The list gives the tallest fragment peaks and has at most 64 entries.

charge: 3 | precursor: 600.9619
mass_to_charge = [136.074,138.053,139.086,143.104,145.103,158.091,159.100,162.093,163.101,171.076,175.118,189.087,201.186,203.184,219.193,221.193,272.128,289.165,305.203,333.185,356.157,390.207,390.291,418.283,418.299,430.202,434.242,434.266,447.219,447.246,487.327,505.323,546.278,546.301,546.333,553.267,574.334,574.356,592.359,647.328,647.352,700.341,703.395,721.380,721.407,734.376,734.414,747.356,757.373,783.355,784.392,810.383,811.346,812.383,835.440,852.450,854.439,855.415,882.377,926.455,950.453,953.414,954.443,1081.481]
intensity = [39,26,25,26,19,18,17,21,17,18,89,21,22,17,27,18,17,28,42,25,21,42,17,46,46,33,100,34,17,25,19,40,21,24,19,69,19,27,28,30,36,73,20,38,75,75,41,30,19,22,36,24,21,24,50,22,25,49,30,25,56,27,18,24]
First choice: (+304.21)-LSSEMNTSTVNSAR
Certainty: high, 99%
Calculated monoisotopic mass: 1799.8990 Da | Intensity explained: 30% | Backbone bonds with an ion: 11 of 13 | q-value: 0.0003 | Protein match: Lamin B1 (LMNB1, A0ABI7YMP2) | Organism: Felis catus
Identified fragments:
175.118 y1 +R
333.185 y3 +SA
546.301 y5 +VN
647.352 y6 +T
734.376 y7 +S
835.440 y8 +T
418.299 b1 +(+304.21)-L
505.323 b2 +S
592.359 b3 +S
721.407 b4 +E
852.450 b5 +M
158.091 y1-17
430.202 y4-17
487.327 b2-18
574.356 b3-18
703.395 b4-18

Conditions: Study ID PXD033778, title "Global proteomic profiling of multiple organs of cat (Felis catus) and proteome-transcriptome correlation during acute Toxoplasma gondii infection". In terms of species, the sample is from Felis catus. Recorded for this sample: time: 7 days post-infection. Digestion enzyme: trypsin. Instrument | TripleTOF 5600.